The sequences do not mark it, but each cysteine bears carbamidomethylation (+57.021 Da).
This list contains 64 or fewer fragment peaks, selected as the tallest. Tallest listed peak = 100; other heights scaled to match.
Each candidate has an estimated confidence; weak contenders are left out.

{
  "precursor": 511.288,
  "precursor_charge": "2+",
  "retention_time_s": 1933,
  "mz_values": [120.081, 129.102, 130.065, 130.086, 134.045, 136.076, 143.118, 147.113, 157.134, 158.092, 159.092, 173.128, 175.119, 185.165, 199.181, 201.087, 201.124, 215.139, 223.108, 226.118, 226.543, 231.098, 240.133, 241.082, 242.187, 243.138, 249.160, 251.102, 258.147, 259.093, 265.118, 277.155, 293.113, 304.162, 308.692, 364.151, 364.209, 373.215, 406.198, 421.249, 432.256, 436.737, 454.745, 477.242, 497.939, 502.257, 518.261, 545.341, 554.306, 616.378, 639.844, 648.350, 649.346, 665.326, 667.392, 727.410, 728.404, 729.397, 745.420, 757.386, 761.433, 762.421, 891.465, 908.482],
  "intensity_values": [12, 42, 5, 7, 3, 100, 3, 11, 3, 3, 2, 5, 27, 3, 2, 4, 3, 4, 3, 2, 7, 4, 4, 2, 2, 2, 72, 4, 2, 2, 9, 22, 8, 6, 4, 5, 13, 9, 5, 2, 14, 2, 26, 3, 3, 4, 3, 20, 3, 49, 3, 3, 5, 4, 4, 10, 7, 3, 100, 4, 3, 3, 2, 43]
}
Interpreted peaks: 175.119 = y1 +R; 304.162 = y2 +E; 432.256 = y3 +K; 545.341 = y4 +L; 616.378 = y5 +A; 308.692 = y5^2+; 745.420 = y6 +E; 373.215 = y6^2+; 908.482 = y7 +Y; 454.745 = y7^2+; 277.155 = b2 +LY; 406.198 = b3 +E; 158.092 = y1-NH3; 727.410 = y6-H2O; 364.209 = y6-H2O^2+; 891.465 = y7-NH3; 249.160 = a2; 201.087 = int EA; 240.133 = int KE-H2O; 242.187 = int LK; 258.147 = int KE; 265.118 = int YE-CO; 293.113 = int YE; 364.151 = int YEA; 136.076 = imm(Y)
Best match: LYEALKER
Reliability: 99%
Formula: C46H76N12O14 | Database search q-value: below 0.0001 | Protein match: Lactate dehydrogenase-like oxidoreductase (Ferpe_0663, H9UB98) | Protein positions: 250-257 | Species: Fervidobacterium pennivorans | Precursor neutral mass: 1020.561 Da | Specificity: one end was not made by the enzyme

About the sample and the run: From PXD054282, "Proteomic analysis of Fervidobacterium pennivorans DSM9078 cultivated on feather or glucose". The sample originates from Fervidobacterium pennivorans DSM 9078. Recorded for this sample: strain: DSM 9078; genome: CP003260. Proteolysis: trypsin. Data acquired on Orbitrap Exploris 480.